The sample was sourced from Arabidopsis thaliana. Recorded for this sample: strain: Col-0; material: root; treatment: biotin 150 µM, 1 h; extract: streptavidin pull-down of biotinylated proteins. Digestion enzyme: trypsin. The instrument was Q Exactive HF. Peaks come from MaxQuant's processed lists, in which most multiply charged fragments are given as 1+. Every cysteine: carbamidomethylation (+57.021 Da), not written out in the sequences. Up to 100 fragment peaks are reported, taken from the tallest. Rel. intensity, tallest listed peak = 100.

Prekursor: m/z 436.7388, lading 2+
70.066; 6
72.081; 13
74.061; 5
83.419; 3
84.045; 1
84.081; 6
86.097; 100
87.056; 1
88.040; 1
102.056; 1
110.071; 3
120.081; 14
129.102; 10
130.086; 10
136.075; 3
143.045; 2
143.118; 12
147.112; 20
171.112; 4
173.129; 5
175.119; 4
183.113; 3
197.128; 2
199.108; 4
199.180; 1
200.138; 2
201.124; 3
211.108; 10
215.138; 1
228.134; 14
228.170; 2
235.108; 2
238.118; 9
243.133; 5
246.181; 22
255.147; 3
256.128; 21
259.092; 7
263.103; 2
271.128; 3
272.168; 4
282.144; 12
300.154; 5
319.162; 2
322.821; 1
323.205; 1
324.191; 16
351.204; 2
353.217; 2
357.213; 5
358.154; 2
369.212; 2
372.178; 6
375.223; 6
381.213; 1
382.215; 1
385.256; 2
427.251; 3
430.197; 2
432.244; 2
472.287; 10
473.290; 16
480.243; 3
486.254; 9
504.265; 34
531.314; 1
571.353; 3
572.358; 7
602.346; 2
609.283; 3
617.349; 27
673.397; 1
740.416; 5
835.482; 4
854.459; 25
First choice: [Formyl]-NLLEEVK
Posterior probability: 85%
Other candidates: another sequence or form (15%)
Precursor mass error: -2.3 ppm; Bonds covered: 6 of 6; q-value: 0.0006; Residues the ladder does not order: none
Fragment matches: 72.081 = imm(V), 84.045 = imm(E-18), 84.081 = imm(K-17), 86.097 = imm(L/I), 87.056 = imm(N), 102.056 = imm(E), 129.102 = y1-18, 130.086 = y1-17, 143.045 = b1, 147.112 = y1, 215.138 = int(LE-28), 228.134 = a2, 228.170 = y2-18, 238.118 = b2-18, 243.133 = int(LE), 246.181 = y2, 256.128 = b2, 259.092 = int(EE), 351.204 = b3-18, 357.213 = y3-18, 369.212 = b3, 372.178 = int(LEE), 375.223 = y3, 480.243 = b4-18, 486.254 = y4-18, 504.265 = y4, 609.283 = b5-18, 617.349 = y5